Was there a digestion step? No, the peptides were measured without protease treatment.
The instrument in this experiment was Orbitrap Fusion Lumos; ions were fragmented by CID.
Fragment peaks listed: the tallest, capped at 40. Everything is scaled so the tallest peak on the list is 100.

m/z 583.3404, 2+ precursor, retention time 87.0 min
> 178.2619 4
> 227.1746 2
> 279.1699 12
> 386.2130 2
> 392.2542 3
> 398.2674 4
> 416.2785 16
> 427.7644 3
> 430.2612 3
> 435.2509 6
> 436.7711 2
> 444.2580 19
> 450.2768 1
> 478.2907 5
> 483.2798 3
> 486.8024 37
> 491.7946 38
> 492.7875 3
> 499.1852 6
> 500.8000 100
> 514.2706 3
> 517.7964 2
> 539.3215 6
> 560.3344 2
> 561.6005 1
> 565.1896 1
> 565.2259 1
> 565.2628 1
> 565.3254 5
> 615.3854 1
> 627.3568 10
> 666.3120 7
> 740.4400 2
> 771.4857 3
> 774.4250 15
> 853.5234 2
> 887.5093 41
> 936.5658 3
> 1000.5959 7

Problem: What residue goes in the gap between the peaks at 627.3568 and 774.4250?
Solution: The spacing comes out at 147.0682. That corresponds to phenylalanine (F), residue mass 147.0684.

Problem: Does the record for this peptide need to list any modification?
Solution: No, nothing to report.

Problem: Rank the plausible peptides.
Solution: TQRGALFLLF, 0.99

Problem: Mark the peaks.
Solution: 227.1746 LL internal; 279.1699 y2; 386.2130 b3; 392.2542 y3; 435.2509 b8-H2O++; 444.2580 b8++; 491.7946 b9-H2O++; 500.8000 b9++; 514.2706 b5; 539.3215 y4; 627.3568 b6; 774.4250 b7; 887.5093 b8; 936.5658 y8; 1000.5959 b9

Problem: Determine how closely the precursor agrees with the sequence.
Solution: The m/z calculates to 583.3400, so the error is +0.6 ppm.

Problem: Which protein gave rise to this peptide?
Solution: Sushi repeat-containing protein SRPX2 (SRPX2, O60687), residues 6 to 15.

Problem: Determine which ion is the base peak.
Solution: m/z: 500.8000 | Ion: b9++ | Description: the first 9 residues (TQRGALFLL), charge 2+

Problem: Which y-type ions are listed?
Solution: y2, y3, y4 and y8.